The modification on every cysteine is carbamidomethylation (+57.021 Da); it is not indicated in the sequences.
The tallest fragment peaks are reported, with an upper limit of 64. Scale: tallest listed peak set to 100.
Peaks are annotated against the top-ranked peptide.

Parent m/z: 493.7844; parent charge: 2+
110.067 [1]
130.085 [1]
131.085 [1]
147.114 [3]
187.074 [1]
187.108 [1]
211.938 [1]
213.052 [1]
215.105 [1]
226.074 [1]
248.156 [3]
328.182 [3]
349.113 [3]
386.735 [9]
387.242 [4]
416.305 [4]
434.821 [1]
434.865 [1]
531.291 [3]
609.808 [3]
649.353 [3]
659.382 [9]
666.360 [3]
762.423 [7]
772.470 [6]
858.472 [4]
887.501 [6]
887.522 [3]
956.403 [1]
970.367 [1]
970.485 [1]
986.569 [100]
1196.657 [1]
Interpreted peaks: 130.085: y1-NH3 | 147.114: y1 | 187.108: a2 | 215.105: b2 | 328.182: b3 | 386.735: y6(2+) | 416.305: y3 | 659.382: y5 | 772.470: y6 | 887.501: y7 | 986.569: prec
Suggested sequence: VDINELRK
Assignment confidence: near certain, 98%
Calculated monoisotopic mass: 985.5556 Da
Mass error: -1.4 ppm
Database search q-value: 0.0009
Measured neutral mass: 985.554 Da

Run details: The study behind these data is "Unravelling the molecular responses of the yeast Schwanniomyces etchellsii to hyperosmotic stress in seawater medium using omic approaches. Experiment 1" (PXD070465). Sample details: organism: Schwanniomyces etchellsii; strain: CECT 11406; material: yeast cells. enzyme=trypsin. Recorded on TripleTOF 6600+.